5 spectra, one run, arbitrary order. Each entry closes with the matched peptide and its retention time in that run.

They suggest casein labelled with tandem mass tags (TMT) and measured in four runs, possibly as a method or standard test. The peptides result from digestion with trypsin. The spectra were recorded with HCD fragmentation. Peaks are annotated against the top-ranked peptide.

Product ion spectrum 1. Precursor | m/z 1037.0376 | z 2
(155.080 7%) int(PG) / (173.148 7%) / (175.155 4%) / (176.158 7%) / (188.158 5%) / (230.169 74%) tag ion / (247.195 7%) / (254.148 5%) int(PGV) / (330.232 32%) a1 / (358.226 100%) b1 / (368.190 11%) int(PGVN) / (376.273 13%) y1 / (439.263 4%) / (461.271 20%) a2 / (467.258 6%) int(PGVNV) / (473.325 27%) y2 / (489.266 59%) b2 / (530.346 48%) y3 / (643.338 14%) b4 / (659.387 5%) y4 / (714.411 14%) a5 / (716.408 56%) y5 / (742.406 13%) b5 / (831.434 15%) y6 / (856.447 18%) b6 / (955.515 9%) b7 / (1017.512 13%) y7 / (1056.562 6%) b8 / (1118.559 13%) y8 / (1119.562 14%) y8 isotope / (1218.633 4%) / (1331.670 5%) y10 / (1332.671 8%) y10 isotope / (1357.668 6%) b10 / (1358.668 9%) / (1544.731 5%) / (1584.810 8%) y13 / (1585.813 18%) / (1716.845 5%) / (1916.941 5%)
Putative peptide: [TMT6plex]-QMPGVNVTWDGEGPK[TMT6plex] (very high, 99%)
Eluted at 19.4 min

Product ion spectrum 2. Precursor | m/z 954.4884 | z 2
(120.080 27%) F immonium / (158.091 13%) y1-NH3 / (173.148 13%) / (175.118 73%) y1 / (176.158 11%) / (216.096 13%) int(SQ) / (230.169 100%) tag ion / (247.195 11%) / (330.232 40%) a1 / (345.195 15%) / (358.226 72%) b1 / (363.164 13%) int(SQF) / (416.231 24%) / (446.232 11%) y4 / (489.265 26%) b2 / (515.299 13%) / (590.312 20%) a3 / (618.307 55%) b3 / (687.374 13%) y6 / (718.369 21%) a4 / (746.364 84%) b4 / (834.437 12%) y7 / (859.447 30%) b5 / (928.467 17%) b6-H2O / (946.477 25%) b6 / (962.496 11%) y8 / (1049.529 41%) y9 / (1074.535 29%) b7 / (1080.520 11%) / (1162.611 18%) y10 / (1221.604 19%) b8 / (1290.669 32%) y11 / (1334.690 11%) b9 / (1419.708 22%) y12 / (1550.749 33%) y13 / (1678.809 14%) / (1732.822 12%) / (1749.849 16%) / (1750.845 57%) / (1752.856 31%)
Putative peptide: [TMT6plex]-QMEQISQFLQAAER (very high, 99%)
Eluted at 24.6 min

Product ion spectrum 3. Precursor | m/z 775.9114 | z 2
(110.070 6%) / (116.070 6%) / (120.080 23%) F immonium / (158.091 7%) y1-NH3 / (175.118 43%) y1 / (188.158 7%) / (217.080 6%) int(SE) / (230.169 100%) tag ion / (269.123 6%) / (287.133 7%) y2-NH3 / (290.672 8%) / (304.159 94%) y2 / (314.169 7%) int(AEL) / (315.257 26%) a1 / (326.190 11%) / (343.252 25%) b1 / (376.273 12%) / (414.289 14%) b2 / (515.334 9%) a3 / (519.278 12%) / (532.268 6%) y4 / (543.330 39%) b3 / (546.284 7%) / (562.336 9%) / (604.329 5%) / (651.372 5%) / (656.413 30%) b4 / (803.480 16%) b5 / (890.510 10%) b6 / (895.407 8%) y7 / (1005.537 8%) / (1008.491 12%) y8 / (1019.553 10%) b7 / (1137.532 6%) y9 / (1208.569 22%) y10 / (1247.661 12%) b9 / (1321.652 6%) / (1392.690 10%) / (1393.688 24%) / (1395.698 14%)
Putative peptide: [TMT6plex]-IAELFSELDER (high, 90%) or [TMT6plex]-IAELFSDLEER (very low, 5%)
Different peptides fit this precursor.
Eluted at 28.0 min

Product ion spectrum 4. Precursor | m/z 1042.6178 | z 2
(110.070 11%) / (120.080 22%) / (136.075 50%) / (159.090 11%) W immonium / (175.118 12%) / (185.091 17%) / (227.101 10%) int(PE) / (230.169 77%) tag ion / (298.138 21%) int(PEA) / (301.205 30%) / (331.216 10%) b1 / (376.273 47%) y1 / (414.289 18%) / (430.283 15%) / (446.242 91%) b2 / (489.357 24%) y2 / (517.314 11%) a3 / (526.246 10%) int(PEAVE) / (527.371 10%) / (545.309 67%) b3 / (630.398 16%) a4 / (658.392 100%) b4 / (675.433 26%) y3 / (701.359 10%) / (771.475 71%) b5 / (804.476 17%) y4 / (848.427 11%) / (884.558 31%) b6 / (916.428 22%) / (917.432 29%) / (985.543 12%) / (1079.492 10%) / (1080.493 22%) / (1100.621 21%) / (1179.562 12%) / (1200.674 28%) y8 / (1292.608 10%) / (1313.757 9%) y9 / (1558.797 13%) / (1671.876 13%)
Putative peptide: [TMT6plex]-TDVIILPEAVEWIK[TMT6plex] (very high, 99%)
Probably mixed in: [TMT6plex]-AILSANADLELLQELSR, charge 2, m/z 1043.08; its peaks: y1 (175.118), b2 (414.289), b3 (527.371), b8 (985.543), y9 (1100.621), y14 (1558.797), y15 (1671.876)
Eluted at 30.4 min

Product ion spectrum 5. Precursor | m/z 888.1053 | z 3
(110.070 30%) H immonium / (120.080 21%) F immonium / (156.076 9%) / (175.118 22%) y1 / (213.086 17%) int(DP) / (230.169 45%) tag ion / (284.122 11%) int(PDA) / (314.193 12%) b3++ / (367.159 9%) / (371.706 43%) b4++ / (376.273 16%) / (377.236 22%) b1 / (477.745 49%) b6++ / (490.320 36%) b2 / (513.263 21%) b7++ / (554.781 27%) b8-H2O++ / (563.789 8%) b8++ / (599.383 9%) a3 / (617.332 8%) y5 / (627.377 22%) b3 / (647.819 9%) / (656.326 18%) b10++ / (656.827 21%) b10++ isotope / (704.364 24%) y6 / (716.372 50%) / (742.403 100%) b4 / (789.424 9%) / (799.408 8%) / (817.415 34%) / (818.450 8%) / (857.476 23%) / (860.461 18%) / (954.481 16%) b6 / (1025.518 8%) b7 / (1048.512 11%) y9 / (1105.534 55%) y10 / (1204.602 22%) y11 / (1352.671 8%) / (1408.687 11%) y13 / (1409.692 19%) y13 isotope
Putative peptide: [TMT6plex]-FLHDPDATQGFVGC[Carbamidomethyl]ALSSNIQR (very high, 99%)
Eluted at 21.0 min